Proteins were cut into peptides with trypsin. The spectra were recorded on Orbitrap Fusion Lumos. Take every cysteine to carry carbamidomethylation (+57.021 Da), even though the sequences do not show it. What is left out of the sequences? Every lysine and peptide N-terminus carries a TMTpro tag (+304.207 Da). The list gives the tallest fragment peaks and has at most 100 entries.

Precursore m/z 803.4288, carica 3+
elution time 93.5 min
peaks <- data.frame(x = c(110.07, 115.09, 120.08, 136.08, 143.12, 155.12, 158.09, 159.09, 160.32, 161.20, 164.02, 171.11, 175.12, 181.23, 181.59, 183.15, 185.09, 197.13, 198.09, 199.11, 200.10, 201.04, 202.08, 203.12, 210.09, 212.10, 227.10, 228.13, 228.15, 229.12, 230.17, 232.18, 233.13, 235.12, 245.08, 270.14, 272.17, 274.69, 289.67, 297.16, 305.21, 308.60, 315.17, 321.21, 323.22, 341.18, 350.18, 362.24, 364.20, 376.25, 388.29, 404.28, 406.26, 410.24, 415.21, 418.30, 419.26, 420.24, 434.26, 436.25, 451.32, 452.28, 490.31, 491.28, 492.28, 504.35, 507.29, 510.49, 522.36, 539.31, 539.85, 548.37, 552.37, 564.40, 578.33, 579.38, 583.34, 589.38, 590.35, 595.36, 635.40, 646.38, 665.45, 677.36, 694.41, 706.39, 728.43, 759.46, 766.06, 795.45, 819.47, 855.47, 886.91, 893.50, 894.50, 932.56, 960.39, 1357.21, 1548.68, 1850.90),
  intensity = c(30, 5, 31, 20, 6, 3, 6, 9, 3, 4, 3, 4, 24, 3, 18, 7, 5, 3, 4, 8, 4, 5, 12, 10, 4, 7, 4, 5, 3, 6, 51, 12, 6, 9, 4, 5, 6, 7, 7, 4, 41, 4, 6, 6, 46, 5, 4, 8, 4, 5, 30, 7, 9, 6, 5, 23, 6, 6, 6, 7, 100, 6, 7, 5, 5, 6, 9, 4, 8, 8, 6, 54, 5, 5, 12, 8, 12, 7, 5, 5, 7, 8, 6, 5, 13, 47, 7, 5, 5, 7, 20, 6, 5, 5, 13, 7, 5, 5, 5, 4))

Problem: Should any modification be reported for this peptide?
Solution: Yes, the peptide has oxidation on M9.

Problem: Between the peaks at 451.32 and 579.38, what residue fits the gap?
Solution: Peak-to-peak difference 128.06; matches glutamine (Q), residue mass 128.06.

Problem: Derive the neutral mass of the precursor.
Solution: (m/z − 1.00728) × 3 = 2407.265 Da.

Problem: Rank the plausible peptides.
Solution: MAAQIIGNM[Oxidation]YSLTDQK
Certainty: 0.99
Could also be: n/a

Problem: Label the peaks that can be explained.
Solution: immonium Y 136.08, whole tag 305.21, b1 436.25, y1 451.32, b2 507.29, b3 578.33, y2 579.38, y3 694.41, b4 706.39, y4 795.45, b5 819.47, b6 932.56

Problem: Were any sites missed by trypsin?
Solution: None.

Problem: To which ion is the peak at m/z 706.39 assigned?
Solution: m/z 706.39 is labelled b4, which refers to the first 4 residues (MAAQ), charge 1+.

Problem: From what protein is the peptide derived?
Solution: Stalled ribosome sensor GCN1 (Gcn1, E9PVA8), residues 1634 to 1649.